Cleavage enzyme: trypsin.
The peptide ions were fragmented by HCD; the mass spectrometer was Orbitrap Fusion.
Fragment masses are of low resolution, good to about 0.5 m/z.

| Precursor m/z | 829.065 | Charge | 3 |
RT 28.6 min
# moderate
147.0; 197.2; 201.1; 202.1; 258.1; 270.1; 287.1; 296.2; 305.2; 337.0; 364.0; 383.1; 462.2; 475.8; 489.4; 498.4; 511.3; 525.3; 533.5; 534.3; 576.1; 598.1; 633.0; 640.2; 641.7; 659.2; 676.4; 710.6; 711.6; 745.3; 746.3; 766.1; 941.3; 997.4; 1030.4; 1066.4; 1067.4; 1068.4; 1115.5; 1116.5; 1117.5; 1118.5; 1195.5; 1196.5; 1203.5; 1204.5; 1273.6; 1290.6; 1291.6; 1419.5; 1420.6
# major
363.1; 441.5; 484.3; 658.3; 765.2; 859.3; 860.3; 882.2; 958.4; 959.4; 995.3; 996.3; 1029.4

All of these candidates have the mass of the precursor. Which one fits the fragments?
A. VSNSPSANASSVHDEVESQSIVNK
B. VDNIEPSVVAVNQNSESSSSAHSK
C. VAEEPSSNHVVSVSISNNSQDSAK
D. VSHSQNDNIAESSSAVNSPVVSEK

D, namely VSHSQNDNIAESSSAVNSPVVSEK. Series b and y, matched ions: 1 for A, 2 for B, 7 for C and 24 for D.

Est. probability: 0.99
Marked peaks: y1 147.0; y2-H2O 258.1; b5^2+ 270.1; a3 296.2; y3 363.1; y3 13C 364.0; a4 383.1; b8^2+ 441.5; y4 462.2; b9^2+ 498.4; b11^2+ 598.1; y6-H2O 640.2; b12^2+ 641.7; y6 658.3; y6 13C 659.2; b13-H2O^2+ 676.4; y14^2+ 710.6; y7 745.3; y8 859.3; y8 13C 860.3; b8 882.2; y9-NH3 941.3; y9 958.4; b9 995.3; b9 13C 996.3; y10 1029.4; y10 13C 1030.4; b10 1066.4; b10 13C 1067.4; y11 1116.5; y11 13C 1117.5; b11 1195.5; y12 1203.5; y12 13C 1204.5; y13-NH3 1273.6; y13 1290.6; y13 13C 1291.6; y14 1419.5; y14 13C 1420.6